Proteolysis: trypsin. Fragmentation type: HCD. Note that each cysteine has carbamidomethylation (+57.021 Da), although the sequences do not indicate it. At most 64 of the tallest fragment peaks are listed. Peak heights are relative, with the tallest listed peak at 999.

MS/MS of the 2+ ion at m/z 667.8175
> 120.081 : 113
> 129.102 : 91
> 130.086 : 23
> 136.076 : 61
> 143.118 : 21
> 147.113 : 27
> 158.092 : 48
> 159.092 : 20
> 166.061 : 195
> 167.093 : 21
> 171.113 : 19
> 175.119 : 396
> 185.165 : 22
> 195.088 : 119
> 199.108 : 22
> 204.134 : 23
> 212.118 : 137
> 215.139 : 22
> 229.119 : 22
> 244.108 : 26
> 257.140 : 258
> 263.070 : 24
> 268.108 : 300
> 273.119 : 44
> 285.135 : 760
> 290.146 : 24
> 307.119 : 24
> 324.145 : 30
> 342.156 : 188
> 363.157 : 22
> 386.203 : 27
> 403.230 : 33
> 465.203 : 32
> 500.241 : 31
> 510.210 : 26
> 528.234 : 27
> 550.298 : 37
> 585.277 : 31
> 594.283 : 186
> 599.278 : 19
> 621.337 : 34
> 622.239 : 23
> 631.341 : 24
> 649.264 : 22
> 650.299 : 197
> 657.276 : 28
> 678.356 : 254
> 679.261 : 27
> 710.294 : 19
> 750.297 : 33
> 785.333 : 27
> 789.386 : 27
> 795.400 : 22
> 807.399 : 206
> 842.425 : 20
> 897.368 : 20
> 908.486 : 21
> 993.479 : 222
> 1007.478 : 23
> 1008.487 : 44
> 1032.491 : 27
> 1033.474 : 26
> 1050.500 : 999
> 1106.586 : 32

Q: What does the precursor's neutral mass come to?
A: That works out to 1333.620 Da: (m/z − 1.00728) × 2.

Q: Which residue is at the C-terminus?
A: It is arginine (R).

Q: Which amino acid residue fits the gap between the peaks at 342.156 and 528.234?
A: Measured gap 186.078 versus residue mass 186.079: a match to tryptophan (W).

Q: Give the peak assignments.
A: 120.081 is immonium F, 158.092 is y1-NH3, 159.092 is immonium W, 167.093 is internal HG-CO, 175.119 is y1, 195.088 is internal HG, 229.119 is internal LD, 244.108 is internal GW, 257.140 is a2, 273.119 is y2-NH3, 285.135 is b2, 290.146 is y2, 324.145 is b3-H2O, 342.156 is b3, 386.203 is y3-NH3, 403.230 is y3, 500.241 is a4, 510.210 is internal HGWE, 528.234 is b4, 550.298 is y4, 585.277 is y10-H2O^2, 594.283 is y10^2, 621.337 is y5, 657.276 is b5, 678.356 is y6, 785.333 is b7, 789.386 is y7-H2O, 807.399 is y7, 993.479 is y8, 1032.491 is y9-H2O, 1033.474 is y9-NH3, 1050.500 is y9

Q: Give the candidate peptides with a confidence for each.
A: FHGWEGAFLDR, 0.99

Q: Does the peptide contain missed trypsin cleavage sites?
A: No.